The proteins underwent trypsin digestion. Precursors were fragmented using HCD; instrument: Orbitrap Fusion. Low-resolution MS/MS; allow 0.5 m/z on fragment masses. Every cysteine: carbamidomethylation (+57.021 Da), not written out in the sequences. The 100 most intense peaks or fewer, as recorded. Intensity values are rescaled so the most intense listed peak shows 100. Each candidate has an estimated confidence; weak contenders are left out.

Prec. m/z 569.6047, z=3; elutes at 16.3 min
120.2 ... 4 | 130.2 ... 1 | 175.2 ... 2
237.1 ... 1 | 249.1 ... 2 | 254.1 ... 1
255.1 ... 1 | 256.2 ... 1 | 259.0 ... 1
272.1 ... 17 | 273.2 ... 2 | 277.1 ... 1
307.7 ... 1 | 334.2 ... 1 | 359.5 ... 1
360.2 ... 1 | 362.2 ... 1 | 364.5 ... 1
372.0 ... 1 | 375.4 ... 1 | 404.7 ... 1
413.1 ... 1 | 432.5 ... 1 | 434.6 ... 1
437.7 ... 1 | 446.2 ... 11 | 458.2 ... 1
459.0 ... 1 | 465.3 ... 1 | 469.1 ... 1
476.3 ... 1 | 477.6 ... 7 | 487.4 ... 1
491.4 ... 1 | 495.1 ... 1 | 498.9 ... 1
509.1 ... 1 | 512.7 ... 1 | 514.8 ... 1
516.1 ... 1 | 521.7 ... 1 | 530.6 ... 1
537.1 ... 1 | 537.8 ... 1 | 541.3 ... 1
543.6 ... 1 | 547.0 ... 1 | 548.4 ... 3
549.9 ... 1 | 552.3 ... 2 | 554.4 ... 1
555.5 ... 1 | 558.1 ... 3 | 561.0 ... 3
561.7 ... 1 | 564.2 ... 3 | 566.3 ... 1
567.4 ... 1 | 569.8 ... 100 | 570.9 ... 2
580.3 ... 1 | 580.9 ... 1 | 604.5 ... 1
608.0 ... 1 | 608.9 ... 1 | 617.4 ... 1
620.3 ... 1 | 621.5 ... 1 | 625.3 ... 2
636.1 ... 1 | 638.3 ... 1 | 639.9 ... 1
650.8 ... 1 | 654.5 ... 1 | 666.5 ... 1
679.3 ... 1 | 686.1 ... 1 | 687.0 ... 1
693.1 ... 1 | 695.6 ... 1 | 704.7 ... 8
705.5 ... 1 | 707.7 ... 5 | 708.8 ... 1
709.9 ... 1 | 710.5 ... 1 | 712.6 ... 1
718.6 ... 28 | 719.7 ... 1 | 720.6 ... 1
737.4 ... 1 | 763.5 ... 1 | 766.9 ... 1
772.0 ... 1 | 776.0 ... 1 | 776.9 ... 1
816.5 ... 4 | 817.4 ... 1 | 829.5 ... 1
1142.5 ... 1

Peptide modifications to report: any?
No reportable modification.

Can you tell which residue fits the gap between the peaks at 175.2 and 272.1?
The peaks are 96.9 apart, matching proline (P) with residue mass 97.1.

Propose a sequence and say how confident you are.
  FEGNRPDYNRGEPR - 99%

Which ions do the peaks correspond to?
120.2: immonium F | 175.2: y1 | 249.1: a2 | 255.1: y2-NH3 | 272.1: y2 | 277.1: b2 | 446.2: y7^2+ | 458.2: y4 | 477.6: y12^3+ | 552.3: y9^2+ | 625.3: b10^2+ | 707.7: y12-NH3^2+ | 718.6: b12^2+ | 766.9: b13^2+ | 816.5: b7 | 817.4: b7 iso1